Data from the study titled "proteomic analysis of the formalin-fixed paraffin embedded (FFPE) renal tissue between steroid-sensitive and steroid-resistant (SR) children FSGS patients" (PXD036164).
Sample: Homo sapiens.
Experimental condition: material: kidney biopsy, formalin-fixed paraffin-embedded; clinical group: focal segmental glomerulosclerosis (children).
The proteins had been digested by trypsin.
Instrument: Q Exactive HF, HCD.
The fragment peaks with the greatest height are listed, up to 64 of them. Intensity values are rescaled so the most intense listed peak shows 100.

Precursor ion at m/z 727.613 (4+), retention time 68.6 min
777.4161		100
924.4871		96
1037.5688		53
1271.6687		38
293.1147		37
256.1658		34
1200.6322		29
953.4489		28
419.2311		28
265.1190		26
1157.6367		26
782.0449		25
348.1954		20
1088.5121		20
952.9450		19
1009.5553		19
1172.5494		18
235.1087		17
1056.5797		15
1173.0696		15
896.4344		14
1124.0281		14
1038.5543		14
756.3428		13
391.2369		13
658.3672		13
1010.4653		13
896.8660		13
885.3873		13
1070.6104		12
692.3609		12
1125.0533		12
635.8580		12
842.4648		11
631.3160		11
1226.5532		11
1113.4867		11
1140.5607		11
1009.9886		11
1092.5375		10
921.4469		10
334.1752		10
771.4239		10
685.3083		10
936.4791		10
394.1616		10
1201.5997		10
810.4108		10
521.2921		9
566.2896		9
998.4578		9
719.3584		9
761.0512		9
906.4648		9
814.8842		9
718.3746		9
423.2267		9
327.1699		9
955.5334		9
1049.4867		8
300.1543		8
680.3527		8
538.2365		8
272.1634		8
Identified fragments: 538.2365 is y4, 685.3083 is y5 +F, 756.3428 is y6 +A, 885.3873 is y7 +E, 998.4578 is y8 +I, 1113.4867 is y9 +D, 1226.5532 is y10 +L, 814.8842 is y13 2+ +HAH(+57.02), 952.9450 is y15 2+ +LY, 1088.5121 is y18 2+ +GTI, 1124.0281 is y19 2+ +A, 782.0449 is y20 3+ +P, 334.1752 is b3 +GIY, 1049.4867 is y9-CH4SO, 953.4489 is y15 2+ M+1
Best candidate: GIYETPAGTILYHAH(+57.02)LDIEAFTM(+15.99)DR (prob. 35%); GIYETPAGTILYH(+57.02)AHLDIEAFTM(+15.99)DR (prob. 35%)
Positional isomers that this scan does not fully resolve.
Precursor neutral mass: 2906.423 Da